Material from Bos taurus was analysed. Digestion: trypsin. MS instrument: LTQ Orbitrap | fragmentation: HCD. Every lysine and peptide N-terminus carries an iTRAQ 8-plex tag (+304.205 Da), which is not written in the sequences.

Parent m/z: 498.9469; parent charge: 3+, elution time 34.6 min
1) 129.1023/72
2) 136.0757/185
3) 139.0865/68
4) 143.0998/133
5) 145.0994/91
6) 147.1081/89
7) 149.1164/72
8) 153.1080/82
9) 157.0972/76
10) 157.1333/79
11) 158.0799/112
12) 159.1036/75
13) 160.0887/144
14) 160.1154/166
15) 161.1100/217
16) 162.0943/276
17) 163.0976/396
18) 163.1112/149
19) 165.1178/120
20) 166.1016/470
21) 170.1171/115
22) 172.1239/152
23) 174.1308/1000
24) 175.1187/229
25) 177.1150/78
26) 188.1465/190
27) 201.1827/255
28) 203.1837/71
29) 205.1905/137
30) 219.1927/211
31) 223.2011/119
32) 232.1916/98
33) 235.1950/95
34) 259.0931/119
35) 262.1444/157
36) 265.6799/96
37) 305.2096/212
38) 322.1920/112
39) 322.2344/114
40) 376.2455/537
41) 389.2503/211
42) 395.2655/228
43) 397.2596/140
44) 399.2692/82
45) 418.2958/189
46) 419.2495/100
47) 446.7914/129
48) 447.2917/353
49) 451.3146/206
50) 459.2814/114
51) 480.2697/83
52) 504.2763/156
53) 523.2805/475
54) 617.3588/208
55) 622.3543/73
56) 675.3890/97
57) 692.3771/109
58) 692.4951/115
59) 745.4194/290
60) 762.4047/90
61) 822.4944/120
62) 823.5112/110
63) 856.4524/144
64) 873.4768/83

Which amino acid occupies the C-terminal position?
R (arginine).

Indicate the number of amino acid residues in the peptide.
Residues: 10.

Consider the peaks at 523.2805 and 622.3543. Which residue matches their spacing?
The spacing comes out at 99.0738. That corresponds to valine (V), residue mass 99.0684.

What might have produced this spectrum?
AM[Oxidation]VQQLDTLR (very high, 99%)

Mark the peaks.
175.1187 → y1
305.2096 → tag ion
376.2455 → b1
389.2503 → y3
504.2763 → y4
523.2805 → b2
617.3588 → y5
622.3543 → b3
745.4194 → y6
856.4524 → y7-17
873.4768 → y7

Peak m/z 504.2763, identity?
For m/z 504.2763, the assignment is y4: the last 4 residues (DTLR), charge 1+.

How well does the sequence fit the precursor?
Theoretical m/z = 498.9466, thus error = +0.7 ppm.